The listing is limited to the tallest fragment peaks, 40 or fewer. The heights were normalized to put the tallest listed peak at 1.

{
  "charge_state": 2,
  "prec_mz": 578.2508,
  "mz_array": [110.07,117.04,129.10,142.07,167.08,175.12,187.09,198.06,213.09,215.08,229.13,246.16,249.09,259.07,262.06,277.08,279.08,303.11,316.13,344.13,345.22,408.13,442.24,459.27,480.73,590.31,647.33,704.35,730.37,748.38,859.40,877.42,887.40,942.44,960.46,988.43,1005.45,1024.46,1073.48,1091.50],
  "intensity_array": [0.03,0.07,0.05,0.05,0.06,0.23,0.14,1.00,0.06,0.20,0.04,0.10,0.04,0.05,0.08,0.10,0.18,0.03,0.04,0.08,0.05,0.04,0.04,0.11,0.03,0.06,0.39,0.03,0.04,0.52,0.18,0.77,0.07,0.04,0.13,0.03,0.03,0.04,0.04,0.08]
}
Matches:
1. MM[+15.9949]ETGMNVAR: strong
Elemental formula: C44H78N14O16S3
Monoisotopic mass: 1154.4882 Da
Cleavages seen: 9 of 9
Order not fixed by the main ion series: none
Ions assigned: y1+ (175.12), b2-CH4SO+ (215.08), y2-NH3+ (229.13), y2+ (246.16), internal M[+15.9949]E-CO (249.09), internal M[+15.9949]E-H2O (259.07), internal M[+15.9949]E (277.08), b2+ (279.08), internal GMN (303.11), b3-CH4SO+ (344.13), y3+ (345.22), b3+ (408.13), y4-NH3+ (442.24), y4+ (459.27), y5+ (590.31), y6+ (647.33), y7-H2O+ (730.37), y7+ (748.38), y8-H2O+ (859.40), y8+ (877.42), y9-CH4SO+ (960.46), y9+ (1024.46)

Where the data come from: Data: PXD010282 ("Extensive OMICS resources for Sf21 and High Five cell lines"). Species listed for the study: Spodoptera frugiperda and Trichoplusia ni. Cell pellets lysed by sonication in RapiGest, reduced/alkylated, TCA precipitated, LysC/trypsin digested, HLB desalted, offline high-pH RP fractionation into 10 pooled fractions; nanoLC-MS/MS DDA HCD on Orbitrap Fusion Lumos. Sample details: strain: Sf21; material: cells; extract: tryptic peptides, high pH reversed-phase prefractionated; method: MaxQuant Andromeda peak list, HCD FTMS. The digestion used trypsin. Charge deconvolution was applied to those fragments whose charge was readable.